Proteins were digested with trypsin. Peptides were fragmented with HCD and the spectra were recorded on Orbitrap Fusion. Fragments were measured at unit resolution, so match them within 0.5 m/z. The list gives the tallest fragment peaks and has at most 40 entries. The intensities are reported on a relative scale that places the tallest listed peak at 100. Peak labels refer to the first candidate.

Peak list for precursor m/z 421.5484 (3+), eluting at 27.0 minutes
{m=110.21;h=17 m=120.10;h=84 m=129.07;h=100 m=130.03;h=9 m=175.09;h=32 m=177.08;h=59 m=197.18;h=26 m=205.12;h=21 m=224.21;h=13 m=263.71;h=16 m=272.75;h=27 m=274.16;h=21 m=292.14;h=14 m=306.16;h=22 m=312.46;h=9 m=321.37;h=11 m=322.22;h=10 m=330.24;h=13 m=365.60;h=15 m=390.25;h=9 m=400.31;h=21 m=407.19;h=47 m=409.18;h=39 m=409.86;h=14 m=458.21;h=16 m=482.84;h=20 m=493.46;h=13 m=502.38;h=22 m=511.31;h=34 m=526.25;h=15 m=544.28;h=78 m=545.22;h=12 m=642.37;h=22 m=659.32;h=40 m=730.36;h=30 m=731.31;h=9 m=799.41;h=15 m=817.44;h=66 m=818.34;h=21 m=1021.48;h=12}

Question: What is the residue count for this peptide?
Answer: Length: 11 residues.

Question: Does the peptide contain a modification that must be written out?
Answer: No modification to report.

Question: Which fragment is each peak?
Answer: {"175.09": "y1 +R", "306.16": "y2 +M", "407.19": "y3 +T", "544.28": "y4 +H", "272.75": "y4^2", "659.32": "y5 +D", "330.24": "y5^2", "730.36": "y6 +A", "365.60": "y6^2", "817.44": "y7 +S", "409.18": "y7^2", "482.84": "y8^2 +F", "1021.48": "y9 +G", "511.31": "y9^2", "390.25": "y3-NH3", "526.25": "y4-H2O", "321.37": "y5-H2O^2", "400.31": "y7-H2O^2", "502.38": "y9-H2O^2", "224.21": "b2-H2O", "110.21": "Imm-H", "120.10": "Imm-F", "545.22": "y4 13C", "731.31": "y6 13C", "818.34": "y7 13C"}

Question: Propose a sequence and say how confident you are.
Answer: {"KLGFSADHTMR": "firm"}

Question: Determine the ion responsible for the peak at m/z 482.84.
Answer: m/z 482.84 is labelled y8^2, which refers to the last 8 residues (FSADHTMR), charge 2+.

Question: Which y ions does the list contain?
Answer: y1, y2, y3, y4, y5, y6, y7, y8 and y9.

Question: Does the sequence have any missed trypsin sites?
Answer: The sequence shows 1: after K1.

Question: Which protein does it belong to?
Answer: DNA topoisomerase 1 (topA, A0ABU5LTK6, Sphingomonas sanguinis), residues 270 to 280.